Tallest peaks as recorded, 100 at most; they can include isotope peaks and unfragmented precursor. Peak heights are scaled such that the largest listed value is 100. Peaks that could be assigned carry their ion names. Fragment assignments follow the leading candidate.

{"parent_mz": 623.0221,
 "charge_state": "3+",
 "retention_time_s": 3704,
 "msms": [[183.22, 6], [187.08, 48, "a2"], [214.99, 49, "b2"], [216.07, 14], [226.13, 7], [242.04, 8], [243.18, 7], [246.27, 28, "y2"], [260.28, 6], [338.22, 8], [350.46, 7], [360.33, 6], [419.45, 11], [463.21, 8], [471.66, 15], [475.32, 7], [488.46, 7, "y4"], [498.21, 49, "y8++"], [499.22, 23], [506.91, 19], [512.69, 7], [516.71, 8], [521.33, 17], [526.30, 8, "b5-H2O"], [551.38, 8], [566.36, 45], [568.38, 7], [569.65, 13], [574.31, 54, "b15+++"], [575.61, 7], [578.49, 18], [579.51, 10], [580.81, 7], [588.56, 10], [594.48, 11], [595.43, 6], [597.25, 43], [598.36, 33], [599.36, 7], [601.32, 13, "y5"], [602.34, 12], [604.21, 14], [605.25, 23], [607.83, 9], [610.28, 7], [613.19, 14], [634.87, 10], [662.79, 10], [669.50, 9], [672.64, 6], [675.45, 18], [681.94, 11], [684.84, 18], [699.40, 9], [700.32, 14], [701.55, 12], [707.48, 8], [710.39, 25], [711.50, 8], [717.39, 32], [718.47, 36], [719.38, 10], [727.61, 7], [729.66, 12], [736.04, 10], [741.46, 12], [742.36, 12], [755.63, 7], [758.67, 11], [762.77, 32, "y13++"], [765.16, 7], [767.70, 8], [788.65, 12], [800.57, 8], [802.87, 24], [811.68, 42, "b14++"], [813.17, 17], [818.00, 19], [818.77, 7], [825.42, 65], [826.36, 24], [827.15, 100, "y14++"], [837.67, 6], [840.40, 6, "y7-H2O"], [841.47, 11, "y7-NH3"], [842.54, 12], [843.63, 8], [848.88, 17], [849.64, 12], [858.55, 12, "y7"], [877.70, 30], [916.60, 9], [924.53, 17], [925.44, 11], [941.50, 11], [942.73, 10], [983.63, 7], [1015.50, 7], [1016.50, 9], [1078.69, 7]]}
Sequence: TLESLKLSHEQLLEVK, probability 0.99
PTMs: none; Formula: C83H143N21O27; Calculated mass: 1866.0462 Da; Share of listed intensity explained: 28%; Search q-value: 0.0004; Protein match: Hexokinase-2 (Hk2, O08528); Location: 473-488; Protein's organism: Mus musculus; Neutral mass: 1866.044 Da

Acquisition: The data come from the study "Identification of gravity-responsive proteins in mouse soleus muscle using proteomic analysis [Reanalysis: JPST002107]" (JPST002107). Sampled organism(s): Mus musculus. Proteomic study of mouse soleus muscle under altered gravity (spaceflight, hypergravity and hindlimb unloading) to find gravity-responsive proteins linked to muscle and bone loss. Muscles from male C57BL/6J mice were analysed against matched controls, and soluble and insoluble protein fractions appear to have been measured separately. Conditions of this sample: strain: C57BL/6J; material: soleus muscle; treatment: spaceflight. For digestion, trypsin was used. Measurements were performed with LTQ Orbitrap Elite as the instrument. Fragment m/z values are accurate only to about 0.5.